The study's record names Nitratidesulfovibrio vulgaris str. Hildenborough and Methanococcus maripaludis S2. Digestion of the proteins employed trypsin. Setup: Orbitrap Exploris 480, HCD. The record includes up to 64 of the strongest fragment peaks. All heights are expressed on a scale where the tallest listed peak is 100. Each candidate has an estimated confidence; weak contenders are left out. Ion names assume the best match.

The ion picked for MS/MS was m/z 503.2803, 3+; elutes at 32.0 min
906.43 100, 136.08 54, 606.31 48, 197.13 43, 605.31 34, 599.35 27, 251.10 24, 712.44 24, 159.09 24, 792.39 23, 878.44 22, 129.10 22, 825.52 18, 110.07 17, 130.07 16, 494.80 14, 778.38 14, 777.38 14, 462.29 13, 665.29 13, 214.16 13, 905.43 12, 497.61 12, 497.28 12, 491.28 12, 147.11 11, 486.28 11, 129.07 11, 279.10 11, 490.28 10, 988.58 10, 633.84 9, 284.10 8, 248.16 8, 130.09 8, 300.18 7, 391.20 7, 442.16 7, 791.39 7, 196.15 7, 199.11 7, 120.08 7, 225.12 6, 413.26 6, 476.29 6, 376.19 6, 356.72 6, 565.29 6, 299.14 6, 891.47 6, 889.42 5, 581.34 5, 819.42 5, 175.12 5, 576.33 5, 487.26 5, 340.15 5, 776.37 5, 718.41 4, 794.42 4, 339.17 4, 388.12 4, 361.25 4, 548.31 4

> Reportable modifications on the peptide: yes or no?
None.

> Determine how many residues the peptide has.
Length: 12 residues.

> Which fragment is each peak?
147.11 = y1 +K, 248.16 = y2 +T, 361.25 = y3 +L, 462.29 = y4 +T, 599.35 = y5 +H, 300.18 = y5++, 712.44 = y6 +L, 356.72 = y6++, 825.52 = y7 +L, 413.26 = y7++, 988.58 = y8 +Y, 494.80 = y8++, 576.33 = y9++ +Y, 633.84 = y10++ +D, 129.10 = y1-H2O, 130.09 = y1-NH3, 581.34 = y5-H2O, 225.12 = b2-NH3, 339.17 = b3-H2O, 340.15 = b3-NH3, 665.29 = b5-H2O, 778.38 = b6-H2O, 891.47 = b7-H2O, 565.29 = b9-H2O++, 214.16 = a2, 497.28 = precursor-H2O+++, 442.16 = int(DYY), 110.07 = imm(H), 136.08 = imm(Y), 497.61 = precursor-H2O+++ isotope

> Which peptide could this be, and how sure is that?
QIDYYLLHTLTK
Reliability: secure, 99%